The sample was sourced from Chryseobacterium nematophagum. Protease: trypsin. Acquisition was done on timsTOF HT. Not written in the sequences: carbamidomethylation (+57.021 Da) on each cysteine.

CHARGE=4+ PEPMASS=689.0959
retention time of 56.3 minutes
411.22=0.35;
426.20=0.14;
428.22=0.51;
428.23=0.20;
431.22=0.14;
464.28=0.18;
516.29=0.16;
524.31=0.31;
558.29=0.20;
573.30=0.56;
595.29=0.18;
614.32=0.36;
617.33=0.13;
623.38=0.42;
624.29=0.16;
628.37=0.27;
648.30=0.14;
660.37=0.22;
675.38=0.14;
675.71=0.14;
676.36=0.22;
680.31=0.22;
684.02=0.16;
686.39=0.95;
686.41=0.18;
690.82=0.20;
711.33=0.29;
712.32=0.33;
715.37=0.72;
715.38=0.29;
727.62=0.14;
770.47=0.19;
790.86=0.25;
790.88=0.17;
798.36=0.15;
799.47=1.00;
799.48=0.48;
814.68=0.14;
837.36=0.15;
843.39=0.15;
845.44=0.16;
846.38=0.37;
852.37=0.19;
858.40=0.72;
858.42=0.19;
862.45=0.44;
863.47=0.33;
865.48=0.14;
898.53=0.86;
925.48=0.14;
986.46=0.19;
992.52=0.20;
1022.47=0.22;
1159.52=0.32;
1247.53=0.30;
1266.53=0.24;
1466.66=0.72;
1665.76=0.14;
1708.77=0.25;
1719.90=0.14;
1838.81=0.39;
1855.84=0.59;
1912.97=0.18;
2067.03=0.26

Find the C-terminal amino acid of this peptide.
Lysine (K)

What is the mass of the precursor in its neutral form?
Neutral mass = 4 × (m/z − 1.00728) = 2752.354 Da.

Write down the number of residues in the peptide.
Number of residues: 24.

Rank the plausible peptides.
1. KFPAELLVFQNSIEDCFTSVHSGK - high

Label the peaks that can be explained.
411.22 [internal PAEL], 428.22 [y(4)], 524.31 [internal PAELL], 573.30 [b(5)], 614.32 [y(6)], 623.38 [internal PAELLV], 686.39 [b(6)], 715.37 [y(7)], 790.86 [y(14)²⁺], 799.47 [b(7)], 846.38 [y(15)-NH3²⁺], 862.45 [y(8)], 898.53 [b(8)], 1022.47 [y(9)], 1266.53 [y(11)], 1466.66 [y(13)], 1708.77 [y(15)], 1838.81 [y(16)-NH3], 1855.84 [y(16)]

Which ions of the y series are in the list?
y4, y6, y7, y8, y9, y11, y13, y14, y15 and y16.

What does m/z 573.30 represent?
The peak at m/z 573.30 is assigned to b(5), which represents the first 5 residues (KFPAE), charge 1+.

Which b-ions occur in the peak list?
b5, b6, b7 and b8.